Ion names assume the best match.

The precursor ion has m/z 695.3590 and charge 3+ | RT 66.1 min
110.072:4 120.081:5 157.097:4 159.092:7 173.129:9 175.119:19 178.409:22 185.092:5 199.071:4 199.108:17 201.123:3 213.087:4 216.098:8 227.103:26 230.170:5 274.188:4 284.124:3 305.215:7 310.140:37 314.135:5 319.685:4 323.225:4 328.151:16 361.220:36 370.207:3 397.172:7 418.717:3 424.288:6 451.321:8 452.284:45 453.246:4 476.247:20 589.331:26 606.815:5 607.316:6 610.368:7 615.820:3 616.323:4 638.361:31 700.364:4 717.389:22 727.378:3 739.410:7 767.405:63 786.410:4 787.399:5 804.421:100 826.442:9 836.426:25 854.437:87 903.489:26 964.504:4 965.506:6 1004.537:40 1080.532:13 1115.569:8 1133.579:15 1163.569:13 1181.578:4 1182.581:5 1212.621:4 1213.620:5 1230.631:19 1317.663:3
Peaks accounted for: y1 +R = 175.119, y2 +V = 274.188, y3 +S = 361.220, y4 +D = 476.247, y5 +L = 589.331, y6 +Q = 717.389, y7 +S = 804.421, y8 +V = 903.489, y9 +T = 1004.537, y10 +E = 1133.579, y11 +P = 1230.631, y11^2 = 615.820, y12 +S = 1317.663, b1 +(tmtpro)-F = 452.284, b2 +W = 638.361, b3 +E = 767.405, b4 +S = 854.437, b6 +PE = 1080.532, b7 +T = 1181.578, y6-NH3 = 700.364, y7-H2O = 786.410, y7-NH3 = 787.399, y10-H2O = 1115.569, y11-H2O = 1212.621, y11-H2O^2 = 606.815, b4-H2O = 836.426, b7-H2O = 1163.569, a1 = 424.288, a2 = 610.368, a3 = 739.410, a4 = 826.442, internal SP-CO = 157.097, internal TV-CO = 173.129, internal SP = 185.092, internal PE-CO = 199.108, internal TV = 201.123, internal SQ = 216.098, internal PE = 227.103, internal PET-H2O = 310.140, internal ESP = 314.135, internal PET = 328.151, imm. F = 120.081, imm. W = 159.092, intact tag = 305.215, y11-H2O^2+i = 607.316, y11^2+i = 616.323, b7+i = 1182.581, y11-H2O+i = 1213.620
Candidate: (tmtpro)-FWESPETVSQLDSVR, 99%
PTMs: a TMTpro tag on the N-terminus | Formula: C87[13C]7H143N21[15N]2O30 | Error: +0.2 ppm | Intensity explained: 91% | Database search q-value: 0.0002 | Protein: SWI/SNF complex subunit SMARCC1 (SMARCC1, Q92922) | Protein's organism: Homo sapiens | Precursor neutral mass: 2083.055 Da | Residues the ladder does not order: none

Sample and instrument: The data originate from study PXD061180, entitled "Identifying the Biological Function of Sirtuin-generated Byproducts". The origin of the sample is Homo sapiens. The sample: strain: HCT116; material: cell lysate; extract: soluble fraction after 48-58 °C heat gradient; multiplexed treatments: water control, O-acetyl-ADP-ribose, ADP-ribose, nicotinamide, NAD, AMP (1 mM each). The protein sample was treated with trypsin for digestion. MS instrument: Orbitrap Fusion Lumos | fragmentation: HCD.